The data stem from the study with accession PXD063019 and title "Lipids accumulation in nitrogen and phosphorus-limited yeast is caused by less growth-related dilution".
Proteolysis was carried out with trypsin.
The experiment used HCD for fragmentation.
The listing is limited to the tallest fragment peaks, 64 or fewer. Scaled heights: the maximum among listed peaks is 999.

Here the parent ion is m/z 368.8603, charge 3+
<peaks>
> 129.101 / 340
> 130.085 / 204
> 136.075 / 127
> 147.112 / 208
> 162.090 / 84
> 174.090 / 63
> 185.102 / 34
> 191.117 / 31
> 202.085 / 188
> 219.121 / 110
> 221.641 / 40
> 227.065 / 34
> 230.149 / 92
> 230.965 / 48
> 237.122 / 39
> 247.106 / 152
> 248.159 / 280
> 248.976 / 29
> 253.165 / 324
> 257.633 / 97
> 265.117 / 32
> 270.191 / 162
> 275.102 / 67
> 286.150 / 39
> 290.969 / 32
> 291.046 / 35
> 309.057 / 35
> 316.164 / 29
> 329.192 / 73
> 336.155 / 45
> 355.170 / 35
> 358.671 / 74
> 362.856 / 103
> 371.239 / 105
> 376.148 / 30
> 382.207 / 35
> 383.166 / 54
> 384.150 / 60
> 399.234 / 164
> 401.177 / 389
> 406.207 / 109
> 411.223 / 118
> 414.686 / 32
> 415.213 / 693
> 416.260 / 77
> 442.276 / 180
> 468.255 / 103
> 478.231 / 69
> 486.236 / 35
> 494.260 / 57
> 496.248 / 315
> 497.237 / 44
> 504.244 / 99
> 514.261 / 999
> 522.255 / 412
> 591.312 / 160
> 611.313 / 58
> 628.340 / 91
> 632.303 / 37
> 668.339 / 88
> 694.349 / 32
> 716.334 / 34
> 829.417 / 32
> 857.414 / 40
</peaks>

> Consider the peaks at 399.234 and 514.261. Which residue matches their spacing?
They sit 115.027 apart, and that matches aspartate (D) (residue mass 115.027).

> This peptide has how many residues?
Residue count: 9.

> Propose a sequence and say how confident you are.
{"IREDPT[Dehydrated]YTK": 0.90}

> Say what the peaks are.
147.112 y1 | 248.159 y2 | 411.223 y3 | 494.260 y4 | 591.312 y5 | 496.248 y8(2+) | 270.191 b2 | 399.234 b3 | 514.261 b4 | 257.633 b4(2+) | 611.313 b5 | 694.349 b6 | 857.414 b7 | 129.101 y1-18 | 130.085 y1-17 | 230.149 y2-18 | 253.165 b2-17 | 382.207 b3-17 | 191.117 b3-18(2+) | 497.237 b4-17 | 371.239 a3 | 829.417 a7 | 362.856 precursor-18(3+) | 237.122 int. YT-28 | 247.106 int. T[Dehydrated]Y | 265.117 int. YT | 286.150 int. RE | 383.166 int. RED-18 | 401.177 int. RED | 136.075 Imm-Y

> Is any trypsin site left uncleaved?
Missed cleavages: 1; C-terminal to R2.

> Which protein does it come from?
Large ribosomal subunit protein uL18 C-terminal eukaryotes domain-containing protein (AAT19DRAFT_13610, A0A2T0AC36, Rhodotorula toruloides), residues 267 to 275; it is shared, with other genes numbering 1.

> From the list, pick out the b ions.
b2, b3, b4, b5, b6 and b7.

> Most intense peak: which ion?
The signal at m/z 514.261 corresponds to b4, namely the first 4 residues (IRED), charge 1+.